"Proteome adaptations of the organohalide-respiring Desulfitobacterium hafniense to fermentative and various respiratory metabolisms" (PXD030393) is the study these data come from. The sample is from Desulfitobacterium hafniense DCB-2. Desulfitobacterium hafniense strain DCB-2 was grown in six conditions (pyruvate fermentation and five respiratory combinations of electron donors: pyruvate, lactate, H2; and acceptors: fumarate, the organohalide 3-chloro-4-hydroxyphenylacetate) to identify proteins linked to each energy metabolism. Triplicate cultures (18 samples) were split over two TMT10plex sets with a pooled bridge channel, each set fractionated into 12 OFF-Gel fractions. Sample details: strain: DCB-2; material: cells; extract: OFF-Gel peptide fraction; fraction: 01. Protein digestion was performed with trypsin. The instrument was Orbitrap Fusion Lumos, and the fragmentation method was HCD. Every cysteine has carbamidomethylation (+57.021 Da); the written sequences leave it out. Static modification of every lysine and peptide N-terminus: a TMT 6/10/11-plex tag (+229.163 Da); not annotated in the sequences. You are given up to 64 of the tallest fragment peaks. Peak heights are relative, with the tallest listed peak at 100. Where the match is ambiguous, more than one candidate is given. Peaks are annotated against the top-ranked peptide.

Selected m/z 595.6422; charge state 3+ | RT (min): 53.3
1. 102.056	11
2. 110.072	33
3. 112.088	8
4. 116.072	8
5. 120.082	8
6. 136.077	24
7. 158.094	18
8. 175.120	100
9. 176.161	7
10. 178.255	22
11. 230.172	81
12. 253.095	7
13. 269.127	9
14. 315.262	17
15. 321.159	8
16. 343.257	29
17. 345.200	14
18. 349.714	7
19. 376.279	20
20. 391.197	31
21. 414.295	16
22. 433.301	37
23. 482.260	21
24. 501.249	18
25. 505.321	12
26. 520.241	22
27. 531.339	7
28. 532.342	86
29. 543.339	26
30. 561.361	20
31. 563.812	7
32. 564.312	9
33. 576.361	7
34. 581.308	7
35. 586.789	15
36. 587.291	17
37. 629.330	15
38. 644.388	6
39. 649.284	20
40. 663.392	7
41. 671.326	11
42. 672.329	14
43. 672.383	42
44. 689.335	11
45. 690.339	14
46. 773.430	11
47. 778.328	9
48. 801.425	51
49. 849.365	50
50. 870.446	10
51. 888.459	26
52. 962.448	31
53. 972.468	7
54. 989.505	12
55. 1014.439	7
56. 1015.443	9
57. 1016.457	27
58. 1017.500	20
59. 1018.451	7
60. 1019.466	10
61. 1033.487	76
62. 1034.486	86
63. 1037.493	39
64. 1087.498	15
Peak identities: y1 +K (376.279); y2 +G (433.301); y3 +Q (561.361); y4++ +H (349.714); b1 +D (345.200); b2 +H (482.260); b3 +F (629.330); b6 +VED (972.468); b7 +D (1087.498); E immonium (102.056); H immonium (110.072); F immonium (120.082); cleaved tag (230.172)
ID: DHFVEDDHQGK, 0.90
Formula: C72[13C]8H119N19[15N]2O25; Theoretical neutral mass: 1783.8895 Da; Error: +8.5 ppm; Share of listed intensity explained: 20%; Bond coverage: 8 of 10; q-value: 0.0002; Protein match: 4Fe-4S ferredoxin iron-sulfur binding domain protein (Dhaf_4270, B8FUK5); Residues: 257-267; Residues whose order the peaks leave open: V4-D6